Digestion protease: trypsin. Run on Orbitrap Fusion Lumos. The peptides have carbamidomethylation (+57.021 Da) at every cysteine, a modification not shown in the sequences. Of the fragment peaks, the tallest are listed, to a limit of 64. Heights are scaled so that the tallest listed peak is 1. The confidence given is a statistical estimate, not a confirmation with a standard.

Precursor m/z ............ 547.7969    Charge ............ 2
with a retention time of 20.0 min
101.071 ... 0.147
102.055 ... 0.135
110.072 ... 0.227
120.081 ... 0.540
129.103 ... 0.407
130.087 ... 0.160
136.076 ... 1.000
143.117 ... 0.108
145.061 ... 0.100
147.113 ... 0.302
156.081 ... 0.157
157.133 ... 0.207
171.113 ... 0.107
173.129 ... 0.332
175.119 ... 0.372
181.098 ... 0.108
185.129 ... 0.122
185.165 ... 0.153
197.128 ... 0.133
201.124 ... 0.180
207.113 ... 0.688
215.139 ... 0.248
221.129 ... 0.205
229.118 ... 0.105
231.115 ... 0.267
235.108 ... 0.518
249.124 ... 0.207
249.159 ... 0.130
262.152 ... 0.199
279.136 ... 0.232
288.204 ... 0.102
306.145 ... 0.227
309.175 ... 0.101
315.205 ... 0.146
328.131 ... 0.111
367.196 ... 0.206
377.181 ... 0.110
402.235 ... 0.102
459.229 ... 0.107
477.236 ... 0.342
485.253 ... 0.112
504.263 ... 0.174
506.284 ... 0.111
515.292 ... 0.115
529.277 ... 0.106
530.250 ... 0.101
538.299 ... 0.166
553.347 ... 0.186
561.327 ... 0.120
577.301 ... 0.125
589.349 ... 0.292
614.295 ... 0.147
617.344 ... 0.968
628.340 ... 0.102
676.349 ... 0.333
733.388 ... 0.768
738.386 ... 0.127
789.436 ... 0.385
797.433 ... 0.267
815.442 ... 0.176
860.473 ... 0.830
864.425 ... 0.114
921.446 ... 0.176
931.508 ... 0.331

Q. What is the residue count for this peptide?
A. Residue count: 10.

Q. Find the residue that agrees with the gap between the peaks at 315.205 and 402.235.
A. The gap equals 87.030 and corresponds to serine (S), which has a residue mass of 87.032.

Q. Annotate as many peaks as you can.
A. 147.11 -> y1 +K, 315.21 -> y3 +PA, 402.24 -> y4 +S, 733.39 -> y7 +PAY, 367.20 -> y7^2, 249.12 -> b2 +FT, 129.10 -> y1-H2O, 130.09 -> y1-NH3, 201.12 -> y2-NH3, 231.12 -> b2-H2O, 221.13 -> a2, 120.08 -> imm. F, 136.08 -> imm. Y

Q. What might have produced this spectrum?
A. FTIPAYSPAK 0.99